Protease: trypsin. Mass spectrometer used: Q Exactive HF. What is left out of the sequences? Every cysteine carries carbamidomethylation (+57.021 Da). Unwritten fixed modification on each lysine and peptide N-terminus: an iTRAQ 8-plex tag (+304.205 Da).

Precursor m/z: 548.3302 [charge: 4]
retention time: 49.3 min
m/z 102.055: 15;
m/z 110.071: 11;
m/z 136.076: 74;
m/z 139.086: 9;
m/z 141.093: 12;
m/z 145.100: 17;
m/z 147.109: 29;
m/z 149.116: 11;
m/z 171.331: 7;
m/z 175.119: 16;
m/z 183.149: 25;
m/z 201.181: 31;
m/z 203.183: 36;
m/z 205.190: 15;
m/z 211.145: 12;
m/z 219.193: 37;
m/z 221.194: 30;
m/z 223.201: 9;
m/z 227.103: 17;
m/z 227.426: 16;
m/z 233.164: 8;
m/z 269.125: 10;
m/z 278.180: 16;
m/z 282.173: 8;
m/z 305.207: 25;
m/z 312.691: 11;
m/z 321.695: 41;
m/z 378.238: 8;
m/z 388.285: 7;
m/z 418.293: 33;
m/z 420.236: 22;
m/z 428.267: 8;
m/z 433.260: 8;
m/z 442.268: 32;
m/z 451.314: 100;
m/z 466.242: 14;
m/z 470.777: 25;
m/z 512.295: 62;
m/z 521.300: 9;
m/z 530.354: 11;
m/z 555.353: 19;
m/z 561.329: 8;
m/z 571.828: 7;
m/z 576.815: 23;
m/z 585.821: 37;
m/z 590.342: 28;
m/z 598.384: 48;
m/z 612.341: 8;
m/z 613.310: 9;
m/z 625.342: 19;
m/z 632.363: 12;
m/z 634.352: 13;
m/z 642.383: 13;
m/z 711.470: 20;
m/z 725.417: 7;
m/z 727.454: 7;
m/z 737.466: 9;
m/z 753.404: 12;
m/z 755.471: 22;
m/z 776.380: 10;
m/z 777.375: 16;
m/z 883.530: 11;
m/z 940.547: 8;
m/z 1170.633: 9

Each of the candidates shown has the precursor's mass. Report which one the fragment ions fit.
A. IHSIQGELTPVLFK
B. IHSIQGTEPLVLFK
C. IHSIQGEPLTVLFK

Candidate B. Matched ions (b and y): 14 for A, 18 for B and 14 for C.

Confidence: 99%
Marked peaks: 451.314 y_1, 512.295 b_7-H2O 2+, 598.384 y_2, 321.695 b_3 2+, 585.821 b_8 2+, 418.293 b_1, 442.268 b_5 2+, 183.149 internal-PL-CO, 470.777 b_6 2+, 576.815 b_8-H2O 2+, 755.471 b_4, 711.470 y_3, 625.342 b_9-H2O 2+, 555.353 b_2, 227.103 internal-EP, 278.180 b_2 2+, 102.055 imm E, 642.383 b_3, 634.352 b_9 2+, 211.145 internal-PL, 312.691 b_3-H2O 2+, 110.071 imm H, 883.530 b_5, 737.466 b_4-H2O, 521.300 b_7 2+, 1170.633 b_8, 378.238 b_4 2+, 940.547 b_6, 433.260 b_5-H2O 2+